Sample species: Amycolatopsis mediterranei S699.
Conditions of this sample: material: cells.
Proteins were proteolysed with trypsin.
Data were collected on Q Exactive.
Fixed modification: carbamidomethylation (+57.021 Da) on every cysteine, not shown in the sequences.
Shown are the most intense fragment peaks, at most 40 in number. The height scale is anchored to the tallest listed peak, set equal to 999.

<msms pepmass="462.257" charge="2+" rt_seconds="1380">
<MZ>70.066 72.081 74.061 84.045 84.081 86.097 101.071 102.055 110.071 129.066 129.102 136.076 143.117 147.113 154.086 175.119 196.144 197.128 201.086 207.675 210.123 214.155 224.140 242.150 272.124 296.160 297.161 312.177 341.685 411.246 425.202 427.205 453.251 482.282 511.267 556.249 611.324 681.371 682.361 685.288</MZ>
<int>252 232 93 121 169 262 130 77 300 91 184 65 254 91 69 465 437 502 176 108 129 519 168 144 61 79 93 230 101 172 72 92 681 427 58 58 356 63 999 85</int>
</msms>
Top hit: QIAEAVHR [confident]
Chemical formula: C39H66N14O12
Matched intensity: 68%
Backbone bonds with an ion: 6 of 7
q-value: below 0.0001
Species: Amycolatopsis mediterranei
Neutral mass: 922.499 Da
Order taken from the database: Q1-I2
Identified fragments: imm. V (72.081), imm. E-H2O (84.045), imm. L/I (86.097), a1 (101.071), imm. E (102.055), imm. H (110.071), y1 (175.119), int(AE) (201.086), a2 (214.155), b2-H2O (224.140), b2 (242.150), int(AEA) (272.124), b3-NH3 (296.160), y5-H2O²⁺ (297.161), y2 (312.177), y6²⁺ (341.685), y3 (411.246), b4-NH3 (425.202), p-H2O²⁺ (453.251), y4 (482.282), y5 (611.324), y6 (682.361)